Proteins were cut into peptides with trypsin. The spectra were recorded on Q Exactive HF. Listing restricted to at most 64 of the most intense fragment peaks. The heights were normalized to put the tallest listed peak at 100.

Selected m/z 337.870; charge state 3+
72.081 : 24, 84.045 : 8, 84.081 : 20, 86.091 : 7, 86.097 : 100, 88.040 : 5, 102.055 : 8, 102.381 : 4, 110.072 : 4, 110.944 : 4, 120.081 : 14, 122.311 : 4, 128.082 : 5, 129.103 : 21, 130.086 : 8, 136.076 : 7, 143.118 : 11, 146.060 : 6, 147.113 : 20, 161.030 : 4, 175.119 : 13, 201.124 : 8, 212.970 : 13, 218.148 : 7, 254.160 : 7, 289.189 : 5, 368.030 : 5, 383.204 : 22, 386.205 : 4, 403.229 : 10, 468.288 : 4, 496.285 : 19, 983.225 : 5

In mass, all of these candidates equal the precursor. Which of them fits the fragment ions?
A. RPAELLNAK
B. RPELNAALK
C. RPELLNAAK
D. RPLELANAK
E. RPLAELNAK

Option C. Matched b and y ions per candidate: 3 for A, 4 for B, 7 for C, 5 for D and 3 for E.

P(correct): 0.99
Peaks accounted for: imm L/I at 86.097, b3 at 383.204, y1-H2O at 129.103, y1 at 147.113, imm K-NH3 at 84.081, b4 at 496.285, y4 at 403.229, imm E at 102.055, y1-NH3 at 130.086, imm E-H2O at 84.045, y2-NH3 at 201.124, y2 at 218.148, b2 at 254.160, y3 at 289.189, y4-NH3 at 386.205, a4 at 468.288